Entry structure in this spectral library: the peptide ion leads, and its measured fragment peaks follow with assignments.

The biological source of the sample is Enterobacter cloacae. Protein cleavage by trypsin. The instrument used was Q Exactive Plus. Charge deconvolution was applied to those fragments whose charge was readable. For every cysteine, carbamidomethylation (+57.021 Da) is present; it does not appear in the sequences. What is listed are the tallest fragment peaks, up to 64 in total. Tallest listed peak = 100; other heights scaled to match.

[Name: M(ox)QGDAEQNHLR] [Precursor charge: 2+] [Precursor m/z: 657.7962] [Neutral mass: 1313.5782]
m/z & Intensität & Zuordnung \\
92.348 & 9.5 &  \\
96.215 & 9.2 &  \\
106.905 & 8.9 &  \\
110.072 & 22.6 & immonium H \\
116.103 & 13.4 &  \\
165.070 & 49.0 &  \\
175.119 & 63.2 & y1+ \\
217.083 & 22.0 &  \\
246.157 & 10.5 &  \\
249.173 & 9.1 &  \\
259.075 & 12.4 & b2-NH3+ \\
288.206 & 11.0 & y2+ \\
368.544 & 10.7 &  \\
388.232 & 21.0 &  \\
517.269 & 16.5 &  \\
538.694 & 10.6 &  \\
543.235 & 11.4 &  \\
544.240 & 16.8 &  \\
561.231 & 26.8 &  \\
571.272 & 10.0 &  \\
582.258 & 11.3 &  \\
593.303 & 27.8 &  \\
595.285 & 14.0 &  \\
595.777 & 19.7 &  \\
605.280 & 30.7 &  \\
617.284 & 14.5 &  \\
625.803 & 18.1 & p-CH4SO++ \\
631.315 & 15.0 &  \\
667.369 & 24.5 & y5+ \\
711.335 & 10.6 &  \\
775.579 & 15.5 &  \\
867.443 & 30.6 & y7+ \\
977.399 & 24.8 &  \\
982.473 & 13.4 & y8+ \\
1039.496 & 100.0 & y9+ \\
1097.070 & 12.2 &  \\
1134.744 & 11.4 &  \\
1207.525 & 38.2 &  \\
1297.727 & 14.0 &  \\
$$$$
ID confidence: almost certain

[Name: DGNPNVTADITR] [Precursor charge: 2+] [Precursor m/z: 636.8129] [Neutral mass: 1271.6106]
m/z & Intensität & Zuordnung \\
88.040 & 4.4 & a1+ \\
110.072 & 28.4 &  \\
115.087 & 1.8 &  \\
120.081 & 1.8 &  \\
127.051 & 2.3 &  \\
127.087 & 4.1 &  \\
129.103 & 5.3 &  \\
133.044 & 2.2 &  \\
136.076 & 7.6 &  \\
145.062 & 2.6 & a2+ \\
167.082 & 3.3 &  \\
172.072 & 2.6 & internal GN \\
173.057 & 8.4 & b2+ \\
175.120 & 8.0 & y1+ \\
184.109 & 3.0 & internal NP-CO \\
195.076 & 2.4 &  \\
209.105 & 1.4 &  \\
212.104 & 27.1 & internal NP \\
224.068 & 1.4 &  \\
233.133 & 1.5 &  \\
251.106 & 1.8 &  \\
259.105 & 1.4 & a3+ \\
266.151 & 1.8 &  \\
269.089 & 4.2 & b3-H2O+ \\
276.168 & 3.6 & y2+ \\
283.177 & 1.7 &  \\
287.100 & 9.9 & b3+ \\
311.172 & 10.0 & internal PNV \\
367.199 & 2.1 &  \\
384.153 & 4.0 & b4+ \\
389.252 & 13.4 & y3+ \\
394.139 & 1.9 &  \\
395.191 & 1.7 &  \\
412.223 & 1.4 & internal PNVT \\
453.178 & 1.5 &  \\
464.143 & 2.1 &  \\
481.169 & 6.5 & b5-NH3+ \\
484.763 & 2.3 & y9-H2O++ \\
492.207 & 2.1 &  \\
504.280 & 10.0 & y4+ \\
534.907 & 1.3 &  \\
535.231 & 3.5 &  \\
552.242 & 1.9 &  \\
575.319 & 23.1 & y5+ \\
580.235 & 3.9 & b6-NH3+ \\
581.253 & 1.4 &  \\
597.269 & 6.1 & b6+ \\
676.365 & 73.2 & y6+ \\
690.318 & 4.6 &  \\
722.336 & 1.3 &  \\
775.435 & 35.9 & y7+ \\
789.385 & 1.4 &  \\
871.460 & 1.4 & y8-H2O+ \\
872.455 & 5.2 & y8-NH3+ \\
889.478 & 24.9 & y8+ \\
900.449 & 2.9 &  \\
969.508 & 10.6 & y9-NH3+ \\
986.531 & 100.0 & y9+ \\
1066.521 & 7.1 &  \\
1168.563 & 4.6 &  \\
1237.568 & 6.4 &  \\
1255.598 & 6.4 &  \\
1271.632 & 14.5 &  \\
1360.561 & 2.2 &  \\
$$$$
ID confidence: almost certain

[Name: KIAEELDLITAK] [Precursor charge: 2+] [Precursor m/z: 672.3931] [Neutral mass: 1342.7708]
m/z & Intensität & Zuordnung \\
101.108 & 5.4 & a1+ \\
110.072 & 4.1 &  \\
127.087 & 3.2 &  \\
129.103 & 100.0 & y1-H2O+ \\
130.086 & 4.5 & y1-NH3+ \\
136.076 & 3.1 &  \\
147.113 & 10.0 & y1+ \\
155.118 & 4.2 &  \\
173.129 & 4.7 &  \\
175.119 & 6.3 &  \\
185.129 & 2.8 &  \\
197.129 & 4.3 &  \\
197.165 & 9.2 &  \\
199.181 & 3.8 &  \\
200.140 & 2.6 & y2-H2O+ \\
201.124 & 3.0 & y2-NH3+ \\
214.119 & 2.3 &  \\
214.191 & 3.4 & a2+ \\
215.139 & 8.9 &  \\
218.150 & 6.4 & y2+ \\
224.176 & 3.5 & b2-H2O+ \\
225.160 & 2.2 & b2-NH3+ \\
227.175 & 2.1 &  \\
242.187 & 6.9 & b2+ \\
252.110 & 2.1 &  \\
319.198 & 15.9 & y3+ \\
371.231 & 2.2 &  \\
432.285 & 4.2 & y4+ \\
466.304 & 6.0 &  \\
484.314 & 3.1 &  \\
545.369 & 7.9 & y5+ \\
558.238 & 3.0 &  \\
618.323 & 9.5 &  \\
623.318 & 2.5 &  \\
658.365 & 3.4 &  \\
660.392 & 4.9 & y6+ \\
684.391 & 2.3 & b6+ \\
724.391 & 2.8 &  \\
731.403 & 16.4 &  \\
745.386 & 7.8 &  \\
758.446 & 7.8 &  \\
773.483 & 4.8 & y7+ \\
784.409 & 5.3 &  \\
799.424 & 5.8 & b7+ \\
829.480 & 3.2 &  \\
842.432 & 2.2 &  \\
858.476 & 3.1 &  \\
860.447 & 32.3 &  \\
902.521 & 7.1 & y8+ \\
912.506 & 11.1 & b8+ \\
973.533 & 25.6 &  \\
1016.570 & 3.1 &  \\
1025.606 & 3.4 &  \\
1031.563 & 9.7 & y9+ \\
1084.596 & 2.1 & y10-H2O+ \\
1084.607 & 3.6 &  \\
1101.617 & 6.3 &  \\
1101.630 & 18.3 &  \\
1102.601 & 52.4 & y10+ \\
1127.585 & 3.4 &  \\
1213.712 & 5.8 &  \\
1215.683 & 15.0 & y11+ \\
1325.748 & 25.3 &  \\
1343.775 & 81.3 & p+ \\
$$$$
ID confidence: almost certain

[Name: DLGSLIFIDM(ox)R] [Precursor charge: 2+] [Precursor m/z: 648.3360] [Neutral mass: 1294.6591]
m/z & Intensität & Zuordnung \\
101.072 & 3.9 &  \\
102.056 & 5.5 &  \\
104.054 & 2.9 & immonium M \\
110.072 & 6.2 &  \\
120.081 & 19.6 & immonium F \\
127.087 & 9.2 &  \\
129.103 & 9.7 &  \\
136.076 & 5.9 &  \\
143.118 & 4.9 & internal LG-CO \\
145.061 & 3.9 & internal GS \\
147.113 & 5.3 &  \\
159.093 & 3.8 &  \\
171.114 & 4.2 & internal LG \\
171.150 & 5.2 &  \\
173.129 & 6.7 &  \\
175.120 & 11.5 & y1+ \\
183.113 & 5.6 &  \\
187.145 & 5.0 &  \\
197.130 & 6.1 &  \\
199.182 & 4.4 &  \\
201.124 & 100.0 & a2+ \\
229.119 & 42.6 & b2+ \\
233.166 & 3.5 & internal IF-CO \\
240.135 & 17.6 &  \\
240.171 & 8.5 &  \\
243.135 & 3.4 &  \\
258.158 & 34.8 & y2-CH4SO+ \\
261.160 & 3.1 & internal IF \\
269.187 & 3.3 &  \\
286.140 & 24.3 & b3+ \\
297.182 & 5.2 &  \\
322.155 & 35.8 & y2+ \\
327.167 & 2.7 &  \\
328.151 & 5.0 &  \\
343.236 & 3.4 &  \\
345.180 & 3.5 & a4+ \\
353.221 & 3.5 &  \\
355.163 & 41.0 & b4-H2O+ \\
371.231 & 4.9 & internal LGSL \\
373.175 & 27.7 & b4+ \\
423.225 & 5.6 &  \\
437.183 & 10.9 & y3+ \\
440.253 & 8.8 &  \\
441.243 & 5.8 &  \\
458.267 & 6.8 &  \\
468.247 & 27.1 & b5-H2O+ \\
486.263 & 19.2 & b5+ \\
550.267 & 20.0 & y4+ \\
599.343 & 3.7 & b6+ \\
606.307 & 3.0 &  \\
633.338 & 70.3 & y5-CH4SO+ \\
667.313 & 2.8 &  \\
697.335 & 79.8 & y5+ \\
729.384 & 5.0 &  \\
746.421 & 65.4 & y6-CH4SO+ \\
810.421 & 52.0 & y6+ \\
859.508 & 26.4 & y7-CH4SO+ \\
923.503 & 16.0 & y7+ \\
946.546 & 4.2 &  \\
947.534 & 3.5 &  \\
1003.560 & 43.1 & y9-CH4SO+ \\
1010.525 & 6.3 &  \\
1067.556 & 23.0 & y9+ \\
1295.706 & 10.2 &  \\
$$$$
ID confidence: almost certain